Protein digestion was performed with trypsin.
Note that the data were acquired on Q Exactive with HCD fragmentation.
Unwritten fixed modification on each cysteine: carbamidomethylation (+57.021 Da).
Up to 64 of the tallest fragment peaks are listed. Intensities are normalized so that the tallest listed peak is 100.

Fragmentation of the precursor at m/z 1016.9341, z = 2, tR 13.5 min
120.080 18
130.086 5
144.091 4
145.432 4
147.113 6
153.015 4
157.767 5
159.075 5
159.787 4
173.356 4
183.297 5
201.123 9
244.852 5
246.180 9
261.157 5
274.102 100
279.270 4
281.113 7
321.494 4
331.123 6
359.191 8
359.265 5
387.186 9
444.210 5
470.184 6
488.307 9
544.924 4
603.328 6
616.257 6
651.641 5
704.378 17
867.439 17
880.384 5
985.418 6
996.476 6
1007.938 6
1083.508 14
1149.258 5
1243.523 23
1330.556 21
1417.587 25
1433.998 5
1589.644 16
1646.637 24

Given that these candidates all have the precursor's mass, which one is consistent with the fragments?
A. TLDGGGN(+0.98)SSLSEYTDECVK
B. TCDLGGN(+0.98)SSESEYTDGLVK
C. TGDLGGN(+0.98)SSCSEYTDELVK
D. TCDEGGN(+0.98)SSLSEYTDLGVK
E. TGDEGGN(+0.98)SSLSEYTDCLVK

Answer C: TGDLGGN(+0.98)SSCSEYTDELVK.

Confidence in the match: near certain
Fragment ions: 147.113 y1, 246.180 y2, 359.265 y3, 488.307 y4, 603.328 y5, 704.378 y6, 867.439 y7, 996.476 y8, 1083.508 y9, 1243.523 y10, 1330.556 y11, 1417.587 y12, 1589.644 y14, 880.384 y16++, 159.075 b2, 274.102 b3, 387.186 b4, 444.210 b5, 616.257 b7, 130.086 y1-NH3, 359.191 a4, 1007.938 prec-H2O++